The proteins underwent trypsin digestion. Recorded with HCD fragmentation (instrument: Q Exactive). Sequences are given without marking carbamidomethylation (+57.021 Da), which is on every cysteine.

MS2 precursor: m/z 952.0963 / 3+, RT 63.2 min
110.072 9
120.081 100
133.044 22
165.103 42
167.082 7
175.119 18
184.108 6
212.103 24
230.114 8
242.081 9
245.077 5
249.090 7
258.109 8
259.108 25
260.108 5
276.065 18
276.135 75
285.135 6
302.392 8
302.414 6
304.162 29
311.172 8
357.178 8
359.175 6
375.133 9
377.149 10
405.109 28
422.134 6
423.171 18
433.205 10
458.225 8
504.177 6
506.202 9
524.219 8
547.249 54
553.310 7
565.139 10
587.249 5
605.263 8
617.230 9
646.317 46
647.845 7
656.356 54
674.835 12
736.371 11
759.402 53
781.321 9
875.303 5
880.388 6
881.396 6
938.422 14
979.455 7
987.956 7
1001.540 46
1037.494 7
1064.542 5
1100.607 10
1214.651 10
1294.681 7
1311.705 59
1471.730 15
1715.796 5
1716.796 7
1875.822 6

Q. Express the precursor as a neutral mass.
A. That works out to 2853.267 Da: (m/z − 1.00728) × 3.

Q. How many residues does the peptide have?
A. Residue count: 22.

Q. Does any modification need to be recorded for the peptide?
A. Yes. On the peptide: oxidation on M3 and a diglycine remnant of ubiquitin on K16.

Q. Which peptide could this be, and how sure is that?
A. FQM(+15.99)TQEVVCDECPNVK(+114.04)LVNEER
Estimated confidence: 99%

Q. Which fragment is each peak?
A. immonium F (120.081), immonium C(cam) (133.044), y1 (175.119), int. PN-CO (184.108), int. PN (212.103), int. TQ (230.114), int. DE (245.077), int. M(+15.99)T (249.090), int. QE (258.109), b2-NH3 (259.108), int. VC (260.108), int. CD (276.065), b2 (276.135), y2 (304.162), int. PNV (311.172), int. QEV (357.178), b3-CH4SO (359.175), int. VCD (375.133), int. QM(+15.99)T (377.149), int. CDE (405.109), b3 (423.171), y3 (433.205), int. TQEV (458.225), int. VCDE (504.177), b4 (524.219), y4 (547.249), int. PNVK(+114.04) (553.310), int. CDEC (565.139), y5 (646.317), y10-NH3^2+ (647.845), y10^2+ (656.356), y11^2+ (736.371), y6 (759.402), b6 (781.321), b7 (880.388), b7 isotope (881.396), y14^2+ (938.422), b8 (979.455), y15^2+ (987.956), y7 (1001.540), y16^2+ (1037.494), y8 (1100.607), y9 (1214.651), y10-NH3 (1294.681), y10 (1311.705), y11 (1471.730), y13 (1715.796), y13 isotope (1716.796), y14 (1875.822)

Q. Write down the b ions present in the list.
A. b2, b3, b4, b6, b7 and b8.

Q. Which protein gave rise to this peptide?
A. DnaJ homolog subfamily B member 11 (DNAJB11, Q9UBS4), residues 185 to 206.